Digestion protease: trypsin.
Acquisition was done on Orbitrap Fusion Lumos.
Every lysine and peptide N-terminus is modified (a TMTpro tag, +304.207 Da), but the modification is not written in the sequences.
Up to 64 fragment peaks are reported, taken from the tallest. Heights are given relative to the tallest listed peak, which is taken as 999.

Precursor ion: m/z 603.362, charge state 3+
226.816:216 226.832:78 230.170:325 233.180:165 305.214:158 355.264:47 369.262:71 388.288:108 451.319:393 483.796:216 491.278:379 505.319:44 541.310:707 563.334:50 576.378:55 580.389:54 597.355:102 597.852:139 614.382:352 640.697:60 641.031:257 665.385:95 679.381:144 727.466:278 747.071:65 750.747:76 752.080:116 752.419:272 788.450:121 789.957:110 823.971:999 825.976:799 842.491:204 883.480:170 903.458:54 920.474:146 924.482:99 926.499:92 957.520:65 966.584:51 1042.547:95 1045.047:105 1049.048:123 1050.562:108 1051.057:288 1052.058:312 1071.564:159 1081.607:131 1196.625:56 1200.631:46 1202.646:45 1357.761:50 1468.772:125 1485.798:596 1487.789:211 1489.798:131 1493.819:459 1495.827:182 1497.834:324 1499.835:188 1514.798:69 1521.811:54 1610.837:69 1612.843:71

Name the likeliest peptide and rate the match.
KNDDLYK - secure, 99%

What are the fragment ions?
y1 = 451.319 | y2 = 614.382 | y3 = 727.466 | y4 = 842.491 | y5 = 957.520 | y6 = 1071.564 | b1^2 = 369.262 | b3 = 966.584 | b3^2 = 483.796 | b4 = 1081.607 | b4^2 = 541.310 | b5^2 = 597.852 | b6 = 1357.761 | b6^2 = 679.381 | precursor-H2O^3 = 597.355 | whole tag = 305.214

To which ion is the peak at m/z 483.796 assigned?
m/z 483.796 is labelled b3^2, which refers to the first 3 residues (KND), charge 2+.

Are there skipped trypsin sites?
1, on the C-terminal side of K1.

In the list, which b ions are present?
b1, b3, b4, b5 and b6.